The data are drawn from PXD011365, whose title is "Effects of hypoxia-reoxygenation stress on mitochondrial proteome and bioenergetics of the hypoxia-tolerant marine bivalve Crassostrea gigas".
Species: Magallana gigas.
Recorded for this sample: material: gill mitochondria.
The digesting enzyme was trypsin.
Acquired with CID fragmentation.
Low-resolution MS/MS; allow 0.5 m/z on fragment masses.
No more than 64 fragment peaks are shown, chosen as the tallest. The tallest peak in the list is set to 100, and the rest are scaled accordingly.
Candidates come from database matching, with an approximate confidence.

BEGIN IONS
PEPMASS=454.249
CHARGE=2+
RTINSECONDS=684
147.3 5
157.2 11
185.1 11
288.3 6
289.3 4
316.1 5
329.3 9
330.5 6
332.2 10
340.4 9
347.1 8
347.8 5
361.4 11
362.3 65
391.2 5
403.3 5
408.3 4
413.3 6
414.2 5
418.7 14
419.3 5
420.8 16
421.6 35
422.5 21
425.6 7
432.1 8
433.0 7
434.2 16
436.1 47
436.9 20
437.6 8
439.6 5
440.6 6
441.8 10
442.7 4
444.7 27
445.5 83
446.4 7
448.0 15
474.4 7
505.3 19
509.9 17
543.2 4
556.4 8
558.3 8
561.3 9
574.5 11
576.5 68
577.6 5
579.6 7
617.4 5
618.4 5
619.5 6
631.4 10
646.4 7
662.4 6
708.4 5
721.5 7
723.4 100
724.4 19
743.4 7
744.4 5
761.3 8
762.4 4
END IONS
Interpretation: ALM[Oxidation]AASSLK (0.99)
Mods: oxidation on M3; Elemental formula: C38H70N10O13S; Theoretical neutral mass: 906.4845 Da; Matched intensity: 53%; Cleavages seen: 7 of 8; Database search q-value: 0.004; Neutral mass: 906.483 Da
Labelled peaks: 723.4 -> y7, 445.5 -> prec-H2O^2, 576.5 -> y6, 362.3 -> y7^2, 724.4 -> y7+i, 505.3 -> y5, 434.2 -> y4, 418.7 -> y8^2, 185.1 -> b2, 157.2 -> a2, 332.2 -> b3, 561.3 -> b6, 329.3 -> y3-H2O, 558.3 -> y6-H2O, 761.3 -> b8, 743.4 -> b8-H2O, 474.4 -> b5, 403.3 -> b4, 577.6 -> y6+i, 543.2 -> b6-H2O, 762.4 -> b8+i